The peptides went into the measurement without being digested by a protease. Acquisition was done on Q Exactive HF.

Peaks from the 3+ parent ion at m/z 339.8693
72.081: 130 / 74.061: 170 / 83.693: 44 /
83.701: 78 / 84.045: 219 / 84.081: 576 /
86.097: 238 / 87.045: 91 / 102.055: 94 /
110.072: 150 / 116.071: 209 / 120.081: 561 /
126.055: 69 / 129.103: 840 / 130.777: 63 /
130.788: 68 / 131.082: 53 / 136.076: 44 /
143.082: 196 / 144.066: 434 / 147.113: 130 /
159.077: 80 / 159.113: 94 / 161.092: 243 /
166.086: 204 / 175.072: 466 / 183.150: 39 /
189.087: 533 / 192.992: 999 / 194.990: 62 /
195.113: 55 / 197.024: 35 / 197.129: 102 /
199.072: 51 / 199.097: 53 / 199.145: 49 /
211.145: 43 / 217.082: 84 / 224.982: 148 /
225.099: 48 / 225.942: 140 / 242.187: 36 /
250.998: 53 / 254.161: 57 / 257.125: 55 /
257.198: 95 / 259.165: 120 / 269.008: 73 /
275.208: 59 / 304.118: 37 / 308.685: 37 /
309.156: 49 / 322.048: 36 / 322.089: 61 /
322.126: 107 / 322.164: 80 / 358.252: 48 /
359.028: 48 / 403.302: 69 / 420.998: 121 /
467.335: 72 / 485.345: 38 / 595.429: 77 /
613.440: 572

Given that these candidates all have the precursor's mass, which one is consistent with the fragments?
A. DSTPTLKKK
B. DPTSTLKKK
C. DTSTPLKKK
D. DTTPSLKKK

C: DTSTPLKKK.

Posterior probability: 0.99
Annotation:
* 147.11 = y(1)
* 74.06 = y(1)^2+
* 275.21 = y(2)
* 403.30 = y(3)
* 613.44 = y(5)
* 217.08 = b(2)
* 304.12 = b(3)
* 129.10 = y(1)-H2O
* 257.20 = y(2)-H2O
* 199.07 = b(2)-H2O
* 189.09 = a(2)
* 84.08 = imm(K-NH3)
* 86.10 = imm(L/I)